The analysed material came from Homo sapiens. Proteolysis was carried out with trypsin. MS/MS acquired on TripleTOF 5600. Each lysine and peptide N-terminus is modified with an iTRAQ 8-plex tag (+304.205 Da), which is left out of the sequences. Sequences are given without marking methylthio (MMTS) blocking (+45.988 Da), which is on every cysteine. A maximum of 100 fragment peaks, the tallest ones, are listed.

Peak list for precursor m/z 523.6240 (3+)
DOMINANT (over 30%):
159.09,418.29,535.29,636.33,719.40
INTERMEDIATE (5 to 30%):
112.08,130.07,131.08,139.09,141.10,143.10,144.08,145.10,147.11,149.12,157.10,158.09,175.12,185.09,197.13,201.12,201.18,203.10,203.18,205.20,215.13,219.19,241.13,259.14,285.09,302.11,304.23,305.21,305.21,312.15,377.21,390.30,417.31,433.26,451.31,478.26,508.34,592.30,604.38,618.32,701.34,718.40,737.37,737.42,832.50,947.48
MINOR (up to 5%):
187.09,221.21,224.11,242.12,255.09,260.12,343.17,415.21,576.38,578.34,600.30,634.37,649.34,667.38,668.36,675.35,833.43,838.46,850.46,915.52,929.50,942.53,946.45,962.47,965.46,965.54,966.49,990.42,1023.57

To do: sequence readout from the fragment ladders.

Since the precursor at m/z 523.6240 has charge 3+, its neutral mass is 1567.850 Da.

y ions in order from the C-terminus, measured from water plus a proton (19.018):
y? 377.21: +358.19 = an unresolved gap
y? 478.26: +101.05 = T
y? 535.29: +57.03 = G
y? 636.33: +101.04 = T
y? 737.37: +101.04 = T
y? 850.46: +113.09 = L/I
Difference between MH+ and the last y ion: 718.40 = an unresolved gap

From a start of one proton (1.007), the b ions read from the N-terminal end:
b1 418.29: +417.28 = L/I with the terminal +304.21
b2 604.38: +186.09 = W
b3 719.40: +115.02 = D
b4 832.50: +113.10 = L/I

So far the sequence reads LWDLTTGT<358.19>, with masses in place of the unread parts. L = Leu or Ile.

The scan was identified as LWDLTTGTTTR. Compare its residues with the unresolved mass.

TTR accounts for the 358.19 gap (calc. 358.196).
The peptide's calculated mass is 1567.851 Da.

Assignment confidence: 0.99
Explained peaks:
y(1)-17 158.09
Imm-W 159.09
y(2)-17 259.14
internal-WD 302.11
y(3) 377.21
a(1) 390.30
b(1) 418.29
y(4) 478.26
y(5) 535.29
a(2) 576.38
b(2) 604.38
y(6)-18 618.32
y(6) 636.33
b(3) 719.40
y(7) 737.37
b(4) 832.50
y(8)-17 833.43
y(8) 850.46
b(5)-18 915.52
y(9)-18 947.48